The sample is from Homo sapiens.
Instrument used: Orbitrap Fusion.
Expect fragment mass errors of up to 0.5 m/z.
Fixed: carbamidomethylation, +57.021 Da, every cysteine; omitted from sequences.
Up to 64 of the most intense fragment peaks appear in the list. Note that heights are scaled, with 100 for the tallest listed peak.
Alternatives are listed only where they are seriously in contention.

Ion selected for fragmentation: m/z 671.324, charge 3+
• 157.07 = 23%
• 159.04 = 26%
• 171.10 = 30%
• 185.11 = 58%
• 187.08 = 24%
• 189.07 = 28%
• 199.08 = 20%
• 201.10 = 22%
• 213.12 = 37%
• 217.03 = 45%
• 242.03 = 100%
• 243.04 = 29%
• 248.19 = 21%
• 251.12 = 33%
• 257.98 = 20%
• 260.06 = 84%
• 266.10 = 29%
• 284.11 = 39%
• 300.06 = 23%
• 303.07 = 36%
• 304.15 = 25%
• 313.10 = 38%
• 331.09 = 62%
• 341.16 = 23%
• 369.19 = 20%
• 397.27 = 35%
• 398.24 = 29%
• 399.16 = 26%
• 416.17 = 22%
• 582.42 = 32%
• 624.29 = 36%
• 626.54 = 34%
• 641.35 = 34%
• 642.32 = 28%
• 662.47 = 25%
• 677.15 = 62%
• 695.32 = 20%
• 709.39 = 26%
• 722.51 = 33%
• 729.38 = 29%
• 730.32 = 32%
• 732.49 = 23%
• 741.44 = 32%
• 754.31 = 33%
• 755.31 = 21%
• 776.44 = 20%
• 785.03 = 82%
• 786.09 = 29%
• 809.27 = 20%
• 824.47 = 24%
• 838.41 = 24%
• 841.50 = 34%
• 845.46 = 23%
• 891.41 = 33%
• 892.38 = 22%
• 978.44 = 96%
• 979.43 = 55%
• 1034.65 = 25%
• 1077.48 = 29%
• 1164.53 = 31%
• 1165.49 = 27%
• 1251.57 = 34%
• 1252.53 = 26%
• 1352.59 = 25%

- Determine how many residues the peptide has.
  The peptide is 19 residues long.

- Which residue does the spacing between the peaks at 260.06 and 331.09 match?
  Spacing 71.03 -> alanine (A), residue mass 71.04.

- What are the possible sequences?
  #1 GSDALSETSSVSHIEDLEK[Label:13C(6)15N(2)] 99%

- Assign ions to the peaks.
  b3-H2O 242.03; y8 978.44; b3 260.06; y14 2+ 785.03; b4 331.09; y12 2+ 677.15; y8 13C 979.43; y2 284.11; b4-H2O 313.10; y5-NH3 624.29; y3 397.27; y5 641.35; y11 2+ 626.54; y11 1251.57; y15 2+ 841.50; y6 754.31; y7 891.41; y13 2+ 741.44; y10 1164.53; y2-H2O or b6 2+ 266.10; y9 1077.48; y10 13C 1165.49; y11 13C 1252.53; y12 1352.59; y13-H2O 2+ 732.49; y7 13C 892.38; y6 13C 755.31; y3 2+ 199.08

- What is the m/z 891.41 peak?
  Ion: y7. m/z: 891.41. Corresponds to the last 7 residues (HIEDLEK), charge 1+.

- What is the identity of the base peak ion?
  Peak m/z 242.03 -> b3-H2O: the first 3 residues (GSD), charge 1+ after loss of water.

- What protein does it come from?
  Pyridoxal-dependent decarboxylase domain-containing protein 1 (PDXDC1, Q6P996), residues 713 to 731.